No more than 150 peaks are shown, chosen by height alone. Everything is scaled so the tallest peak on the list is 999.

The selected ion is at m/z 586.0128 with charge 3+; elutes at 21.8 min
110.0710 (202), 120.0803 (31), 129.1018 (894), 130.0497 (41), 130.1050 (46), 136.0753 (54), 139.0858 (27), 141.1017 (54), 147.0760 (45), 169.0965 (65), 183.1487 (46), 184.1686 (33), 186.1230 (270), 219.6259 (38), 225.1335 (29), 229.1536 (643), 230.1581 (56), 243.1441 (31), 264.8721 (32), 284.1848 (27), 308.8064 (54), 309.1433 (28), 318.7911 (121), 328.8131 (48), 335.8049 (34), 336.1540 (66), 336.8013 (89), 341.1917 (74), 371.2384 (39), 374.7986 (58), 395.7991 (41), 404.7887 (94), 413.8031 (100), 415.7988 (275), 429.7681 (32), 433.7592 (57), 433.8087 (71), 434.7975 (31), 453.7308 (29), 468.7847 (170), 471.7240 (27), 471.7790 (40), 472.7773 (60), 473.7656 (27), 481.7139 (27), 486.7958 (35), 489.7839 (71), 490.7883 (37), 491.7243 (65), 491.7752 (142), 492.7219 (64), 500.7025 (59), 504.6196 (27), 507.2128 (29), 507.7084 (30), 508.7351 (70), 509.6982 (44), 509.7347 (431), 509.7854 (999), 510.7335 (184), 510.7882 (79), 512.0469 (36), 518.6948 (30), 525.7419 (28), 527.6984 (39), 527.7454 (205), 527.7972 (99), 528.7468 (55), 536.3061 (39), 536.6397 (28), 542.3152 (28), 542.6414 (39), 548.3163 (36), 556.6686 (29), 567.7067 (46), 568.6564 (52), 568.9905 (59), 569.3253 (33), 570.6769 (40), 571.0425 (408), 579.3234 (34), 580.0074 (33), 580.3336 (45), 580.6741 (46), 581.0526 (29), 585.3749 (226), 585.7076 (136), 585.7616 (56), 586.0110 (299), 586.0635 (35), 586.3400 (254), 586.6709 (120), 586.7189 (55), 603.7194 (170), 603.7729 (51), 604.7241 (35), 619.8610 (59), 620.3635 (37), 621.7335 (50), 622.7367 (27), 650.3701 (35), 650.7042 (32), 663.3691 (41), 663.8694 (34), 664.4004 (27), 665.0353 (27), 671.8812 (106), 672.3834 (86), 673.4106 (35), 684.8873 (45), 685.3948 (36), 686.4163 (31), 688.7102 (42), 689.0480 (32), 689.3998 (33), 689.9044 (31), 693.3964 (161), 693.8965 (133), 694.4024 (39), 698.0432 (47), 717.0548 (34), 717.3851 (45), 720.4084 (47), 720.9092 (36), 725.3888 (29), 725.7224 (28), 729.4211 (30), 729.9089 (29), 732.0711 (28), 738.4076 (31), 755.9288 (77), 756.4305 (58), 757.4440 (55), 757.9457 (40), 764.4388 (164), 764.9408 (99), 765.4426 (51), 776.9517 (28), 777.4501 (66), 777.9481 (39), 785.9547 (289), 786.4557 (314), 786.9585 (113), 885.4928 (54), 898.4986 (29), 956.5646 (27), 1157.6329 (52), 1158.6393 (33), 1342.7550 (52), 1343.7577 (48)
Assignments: 229.1536 y2, 686.4163 y6, 898.4986 y8, 527.7972 y9 2+, 619.8610 y11 2+, 693.3964 y12 2+, 757.4440 y13 2+, 785.9547 y14 2+, 186.1230 b2, 243.1441 b3, 371.2384 b4, 429.7681 b8 2+, 764.4388 b14 2+, 684.8873 y12-NH3 2+, 776.9517 y14-H2O 2+, 169.0965 b2-NH3, 225.1335 b3-H2O, 755.9288 b14-NH3 2+, 580.0074 precursor-H2O 3+, 580.3336 precursor-NH3 3+, 586.0110 precursor 3+, 120.0803 F immonium, 230.1581 y2 isotope, 586.3400 precursor 3+ isotope, 586.6709 precursor 3+ 2nd isotope, 620.3635 y11 2+ isotope, 685.3948 y12-NH3 2+ isotope, 693.8965 y12 2+ isotope, 694.4024 y12 2+ 2nd isotope, 756.4305 b14-NH3 2+ isotope, 757.9457 y13 2+ isotope, 764.9408 b14 2+ isotope, 765.4426 b14 2+ 2nd isotope, 786.4557 y14 2+ isotope, 786.9585 y14 2+ 2nd isotope
ID: GKGKFAIRPDKKSNPI (near certain, 99%)
PTMs: none
Calculated mass: 1755.0155 Da
Protein: NADH-cytochrome b5 reductase 3 (CYB5R3, P00387)
Position in protein: 153-168
Protein's organism: Homo sapiens

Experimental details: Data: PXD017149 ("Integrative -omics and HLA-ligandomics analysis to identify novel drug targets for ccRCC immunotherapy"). The sample was sourced from Homo sapiens. Recorded for this sample: material: tumor tissue; clinical group: clear cell renal cell carcinoma; extract: HLA class II peptides (Tü39 and L243 immunoprecipitation). Was there a digestion step? No, the peptides were measured without protease treatment. The spectra come from LTQ Orbitrap, and fragmentation was by HCD.